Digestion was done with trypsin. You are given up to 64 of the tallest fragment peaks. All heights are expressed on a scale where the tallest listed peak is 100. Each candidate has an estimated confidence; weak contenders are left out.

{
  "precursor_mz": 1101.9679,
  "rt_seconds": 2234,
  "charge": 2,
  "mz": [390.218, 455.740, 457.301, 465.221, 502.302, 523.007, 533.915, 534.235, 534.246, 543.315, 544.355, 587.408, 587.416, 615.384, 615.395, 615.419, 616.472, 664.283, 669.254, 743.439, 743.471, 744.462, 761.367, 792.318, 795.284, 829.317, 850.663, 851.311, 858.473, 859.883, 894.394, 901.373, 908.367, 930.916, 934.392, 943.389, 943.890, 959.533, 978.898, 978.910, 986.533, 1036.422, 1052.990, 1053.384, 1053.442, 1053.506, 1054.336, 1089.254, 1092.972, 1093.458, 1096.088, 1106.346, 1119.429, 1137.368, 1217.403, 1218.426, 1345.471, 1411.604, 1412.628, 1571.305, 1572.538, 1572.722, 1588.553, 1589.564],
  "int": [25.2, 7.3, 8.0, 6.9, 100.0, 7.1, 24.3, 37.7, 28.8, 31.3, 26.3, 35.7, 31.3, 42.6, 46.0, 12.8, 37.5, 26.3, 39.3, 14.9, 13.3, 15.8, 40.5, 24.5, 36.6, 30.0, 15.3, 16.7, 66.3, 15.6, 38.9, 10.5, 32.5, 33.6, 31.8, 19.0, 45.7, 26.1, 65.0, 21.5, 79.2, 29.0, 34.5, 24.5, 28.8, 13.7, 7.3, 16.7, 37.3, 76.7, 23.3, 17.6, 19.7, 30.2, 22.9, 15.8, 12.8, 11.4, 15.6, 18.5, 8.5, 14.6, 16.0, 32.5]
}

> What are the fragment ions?
534.235 = y4, 792.318 = y6, 1217.403 = y9, 1345.471 = y10, 1588.553 = y12, 851.311 = y13²⁺, 943.389 = y15²⁺, 978.898 = y16²⁺, 502.302 = b5, 615.384 = b6, 743.439 = b7, 858.473 = b8, 986.533 = b9, 1411.604 = b12, 1119.429 = y9-H3PO4, 894.394 = y15-H3PO4²⁺, 934.392 = y15-H2O²⁺, 1052.990 = prec-H3PO4²⁺, 1092.972 = prec-H2O²⁺, 1093.458 = prec-NH3²⁺

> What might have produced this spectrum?
VFAALIQDQS[+79.9663]EEEEEEEK (0.99)

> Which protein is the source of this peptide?
ATP-binding cassette sub-family F member 1 (ABCF1, Q8NE71), residues 131 to 148.